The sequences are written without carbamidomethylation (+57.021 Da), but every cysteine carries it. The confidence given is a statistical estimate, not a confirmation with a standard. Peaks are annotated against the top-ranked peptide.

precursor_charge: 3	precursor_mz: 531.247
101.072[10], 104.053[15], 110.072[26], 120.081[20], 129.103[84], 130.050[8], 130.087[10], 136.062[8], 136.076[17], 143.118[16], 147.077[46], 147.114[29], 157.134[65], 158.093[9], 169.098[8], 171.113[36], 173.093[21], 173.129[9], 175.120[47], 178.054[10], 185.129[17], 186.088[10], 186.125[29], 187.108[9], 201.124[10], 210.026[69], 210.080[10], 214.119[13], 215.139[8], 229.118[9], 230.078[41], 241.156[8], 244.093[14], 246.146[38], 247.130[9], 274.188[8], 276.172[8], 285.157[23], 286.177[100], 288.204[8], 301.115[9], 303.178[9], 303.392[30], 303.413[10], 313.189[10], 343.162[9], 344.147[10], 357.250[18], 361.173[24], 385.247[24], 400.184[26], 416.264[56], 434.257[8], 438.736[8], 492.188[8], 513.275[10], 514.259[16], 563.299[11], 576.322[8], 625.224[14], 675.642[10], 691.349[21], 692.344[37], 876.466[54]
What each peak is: 175.120 [y(1) +R], 434.257 [y(3) +MK], 563.299 [y(4) +E], 692.344 [y(5) +E], 625.224 [b(5)], 158.093 [y(1)-NH3], 492.188 [b(4)-H2O], 101.072 [imm. Q], 104.053 [imm. M], 110.072 [imm. H], 120.081 [imm. F]
Shortlist: {"DEHQDFKEEMKR": "90%"}
Modifications: none
Molecular formula: C66H102N20O24S
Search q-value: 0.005

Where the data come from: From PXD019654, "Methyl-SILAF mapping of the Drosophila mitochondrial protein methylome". Species of origin: Drosophila melanogaster. The digest was prepared with trypsin. Fragmentation technique: HCD.